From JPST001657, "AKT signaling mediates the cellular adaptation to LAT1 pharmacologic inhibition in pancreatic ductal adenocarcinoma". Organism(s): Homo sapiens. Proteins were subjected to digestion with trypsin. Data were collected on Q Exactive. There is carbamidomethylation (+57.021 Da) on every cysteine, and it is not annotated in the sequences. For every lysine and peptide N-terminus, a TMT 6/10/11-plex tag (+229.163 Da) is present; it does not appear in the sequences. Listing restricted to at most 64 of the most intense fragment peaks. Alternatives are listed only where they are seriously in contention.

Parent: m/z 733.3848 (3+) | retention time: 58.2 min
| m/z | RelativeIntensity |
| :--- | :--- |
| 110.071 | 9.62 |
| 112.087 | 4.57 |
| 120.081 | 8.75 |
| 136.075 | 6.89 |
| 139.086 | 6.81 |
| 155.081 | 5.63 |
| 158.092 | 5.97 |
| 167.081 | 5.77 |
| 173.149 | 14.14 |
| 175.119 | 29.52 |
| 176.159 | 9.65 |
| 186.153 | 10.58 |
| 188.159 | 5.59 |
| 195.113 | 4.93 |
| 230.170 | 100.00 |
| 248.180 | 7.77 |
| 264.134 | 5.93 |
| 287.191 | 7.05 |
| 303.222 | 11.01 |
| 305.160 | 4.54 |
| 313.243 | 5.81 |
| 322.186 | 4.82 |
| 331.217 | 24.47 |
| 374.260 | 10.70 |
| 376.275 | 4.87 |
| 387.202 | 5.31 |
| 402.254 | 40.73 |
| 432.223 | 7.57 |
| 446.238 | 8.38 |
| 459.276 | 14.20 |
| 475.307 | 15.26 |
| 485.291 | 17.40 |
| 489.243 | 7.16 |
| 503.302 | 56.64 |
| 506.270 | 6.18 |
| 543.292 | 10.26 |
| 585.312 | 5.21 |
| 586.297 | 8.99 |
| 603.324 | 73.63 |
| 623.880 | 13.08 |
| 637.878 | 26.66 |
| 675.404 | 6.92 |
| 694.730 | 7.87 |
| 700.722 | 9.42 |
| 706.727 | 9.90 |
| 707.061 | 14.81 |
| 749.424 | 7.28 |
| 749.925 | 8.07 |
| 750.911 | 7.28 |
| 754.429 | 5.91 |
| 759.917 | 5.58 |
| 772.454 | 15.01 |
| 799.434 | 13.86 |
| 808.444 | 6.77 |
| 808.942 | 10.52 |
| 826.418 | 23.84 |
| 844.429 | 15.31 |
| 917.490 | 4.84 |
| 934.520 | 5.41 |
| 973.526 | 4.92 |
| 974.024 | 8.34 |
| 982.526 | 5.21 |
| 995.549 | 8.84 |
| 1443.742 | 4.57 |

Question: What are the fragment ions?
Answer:
175.119  y1
322.186  y2
506.270  y4
603.324  y5
331.217  b1
402.254  b2
503.302  b3
754.429  b6
917.490  b7
637.878  b8^2
158.092  y1-17
305.160  y2-17
489.243  y4-17
585.312  y5-18
586.297  y5-17
826.418  y8-98
750.911  y12-98^2
799.434  y13-98^2
485.291  b3-18
749.424  b11-98^2
303.222  a1
374.260  a2
475.307  a3
700.722  prec-98^3
155.081  PG internal
195.113  PP internal
675.404  PGYK internal
772.454  PPGYK internal
112.087  imm. R-17
120.081  imm. F
136.075  imm. Y
230.170  whole tag
749.925  b11-98^2 M+1

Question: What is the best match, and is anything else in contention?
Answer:
  TATPPGYKPGS[Phospho]PPSFR, probability 0.99

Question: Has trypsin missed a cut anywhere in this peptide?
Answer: Zero missed sites.

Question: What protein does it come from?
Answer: Atrophin-1 (ATN1, P54259), residues 651 to 666.